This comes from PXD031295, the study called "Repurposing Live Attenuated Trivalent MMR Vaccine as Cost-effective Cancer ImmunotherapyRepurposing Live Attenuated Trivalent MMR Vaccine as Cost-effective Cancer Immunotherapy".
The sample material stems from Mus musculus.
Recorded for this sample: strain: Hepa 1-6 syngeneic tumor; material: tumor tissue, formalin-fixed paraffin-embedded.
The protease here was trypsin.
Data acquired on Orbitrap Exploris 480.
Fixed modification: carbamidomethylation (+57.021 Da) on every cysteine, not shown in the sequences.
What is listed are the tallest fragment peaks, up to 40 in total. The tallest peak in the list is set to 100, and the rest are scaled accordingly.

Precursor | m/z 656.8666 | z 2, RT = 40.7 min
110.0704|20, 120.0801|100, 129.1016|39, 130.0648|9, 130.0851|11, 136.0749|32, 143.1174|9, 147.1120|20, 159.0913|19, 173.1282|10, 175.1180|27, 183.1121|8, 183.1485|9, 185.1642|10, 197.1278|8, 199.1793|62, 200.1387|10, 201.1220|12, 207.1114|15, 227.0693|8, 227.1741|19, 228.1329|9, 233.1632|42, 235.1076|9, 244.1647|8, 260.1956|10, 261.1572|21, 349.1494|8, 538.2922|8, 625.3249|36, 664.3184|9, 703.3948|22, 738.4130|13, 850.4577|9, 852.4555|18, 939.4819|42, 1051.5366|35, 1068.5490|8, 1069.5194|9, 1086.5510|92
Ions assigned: 175.1180 y1, 538.2922 y4, 625.3249 y5, 738.4130 y6, 852.4555 y7, 939.4819 y8, 1086.5510 y9, 227.1741 b2, 1068.5490 y9-H2O, 1069.5194 y9-NH3, 199.1793 a2, 173.1282 internal-IS-CO, 183.1121 internal-IS-H2O, 200.1387 internal-NI-CO, 201.1220 internal-IS, 207.1114 internal-FS-CO, 228.1329 internal-NI, 233.1632 internal-IF-CO, 235.1076 internal-FS, 261.1572 internal-IF, 349.1494 internal-FSN, 120.0801 imm F, 136.0749 imm Y
ID: LIFSNISSIYR - 0.99
Modifications: none | Formula: C61H97N15O17 | Calculated monoisotopic mass: 1311.7187 Da | Precursor mass error: -0.0 ppm | Backbone bonds with an ion: 7 of 10 | Protein match: FYVE, RhoGEF and PH domain-containing protein 2 (Fgd2, Q8BY35) | Location: 149-159 | Observed mass: 1311.719 Da | Residues the ladder does not order: S8-Y10